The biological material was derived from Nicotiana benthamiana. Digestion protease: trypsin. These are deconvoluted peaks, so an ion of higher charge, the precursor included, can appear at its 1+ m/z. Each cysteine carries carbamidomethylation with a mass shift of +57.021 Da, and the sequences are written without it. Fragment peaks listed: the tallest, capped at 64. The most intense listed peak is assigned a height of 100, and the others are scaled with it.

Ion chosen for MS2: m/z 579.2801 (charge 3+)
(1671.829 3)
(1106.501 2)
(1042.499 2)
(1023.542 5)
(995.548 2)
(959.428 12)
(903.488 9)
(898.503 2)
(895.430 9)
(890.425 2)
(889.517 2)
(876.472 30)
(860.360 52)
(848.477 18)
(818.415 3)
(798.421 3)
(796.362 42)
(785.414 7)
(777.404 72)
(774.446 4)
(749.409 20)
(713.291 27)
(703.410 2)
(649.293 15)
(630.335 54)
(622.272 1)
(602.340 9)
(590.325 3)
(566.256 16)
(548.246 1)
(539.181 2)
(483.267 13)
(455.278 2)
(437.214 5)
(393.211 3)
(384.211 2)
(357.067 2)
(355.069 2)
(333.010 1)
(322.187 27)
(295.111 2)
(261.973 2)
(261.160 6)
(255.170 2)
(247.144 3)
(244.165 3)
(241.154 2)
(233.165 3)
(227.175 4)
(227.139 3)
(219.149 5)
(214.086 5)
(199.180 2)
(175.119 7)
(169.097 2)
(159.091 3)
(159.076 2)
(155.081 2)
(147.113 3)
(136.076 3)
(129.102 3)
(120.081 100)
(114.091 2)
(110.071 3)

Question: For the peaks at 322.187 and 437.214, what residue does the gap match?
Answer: The two peaks differ by 115.027; this matches aspartate (D), residue mass 115.027.

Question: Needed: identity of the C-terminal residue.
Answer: R, that is, arginine.

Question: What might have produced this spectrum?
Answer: RPASAFFVFM[+15.9949]EDFR
How sure: secure
Alternatives: none found

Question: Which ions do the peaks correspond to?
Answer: {"imm(F)": 120.081, "internal AS": 159.076, "internal PA": 169.097, "y1+": 175.119, "internal FV-CO": 219.149, "internal FV": 247.144, "internal FM[+15.9949]": 295.111, "y2+": 322.187, "y3+": 437.214, "b5+": 483.267, "internal FM[+15.9949]ED": 539.181, "y4-H2O+": 548.246, "y4+": 566.256, "a6+": 602.340, "b6+": 630.335, "y5-CH4SO+": 649.293, "y5+": 713.291, "a7+": 749.409, "b7+": 777.404, "y6-CH4SO+": 796.362, "a8+": 848.477, "y6+": 860.360, "b8+": 876.472, "y7-CH4SO+": 895.430, "y7+": 959.428, "a9+": 995.548, "b9+": 1023.542, "y8-CH4SO+": 1042.499, "y8+": 1106.501}

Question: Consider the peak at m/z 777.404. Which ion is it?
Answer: The peak at m/z 777.404 belongs to b7+, i.e. the first 7 residues (RPASAFF), charge 1+.

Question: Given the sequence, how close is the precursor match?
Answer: Calculation gives m/z 579.2802, hence an error of -0.2 ppm.

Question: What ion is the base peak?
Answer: Ion imm(F) is the peak at m/z 120.081: the immonium ion of phenylalanine.

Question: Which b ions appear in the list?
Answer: b5, b6, b7, b8 and b9.